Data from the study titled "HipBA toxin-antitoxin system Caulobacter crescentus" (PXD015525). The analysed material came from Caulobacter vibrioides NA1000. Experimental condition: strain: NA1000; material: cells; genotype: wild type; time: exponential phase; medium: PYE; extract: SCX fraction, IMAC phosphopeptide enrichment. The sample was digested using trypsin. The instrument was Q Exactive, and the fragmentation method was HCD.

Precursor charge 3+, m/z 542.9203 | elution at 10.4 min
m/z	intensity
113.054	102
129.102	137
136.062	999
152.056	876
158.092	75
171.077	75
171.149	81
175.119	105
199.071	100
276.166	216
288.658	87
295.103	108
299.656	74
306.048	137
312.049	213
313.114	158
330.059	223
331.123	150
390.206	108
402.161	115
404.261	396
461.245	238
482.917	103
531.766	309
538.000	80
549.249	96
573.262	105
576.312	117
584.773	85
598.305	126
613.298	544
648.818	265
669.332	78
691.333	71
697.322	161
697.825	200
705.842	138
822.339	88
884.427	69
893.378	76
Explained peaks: y3 at 404.26; y5 at 576.31; y5²⁺ at 288.66; y6 at 691.33; y9²⁺ at 531.77; y10²⁺ at 613.30; y11²⁺ at 648.82; y12²⁺ at 705.84; b3 at 331.12; b4 at 402.16; y1-H2O at 129.10; y12-NH3²⁺ at 697.32; b2-H2O at 199.07; b3-H2O at 313.11; y12-NH3²⁺+i at 697.83
Proposed sequence: [+27.9949]-STNAYNRTDGDTRK
Probability correct: 90%
Runners-up: n/a
Chemical formula: C64H103N23O27; Mass error: -0.2 ppm; Explained intensity: 39%; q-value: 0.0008; Species: Caulobacter vibrioides; Precursor neutral mass: 1625.739 Da; Stretches of unproven order: S1-T2, N6-T8, G10-D11, T12-K14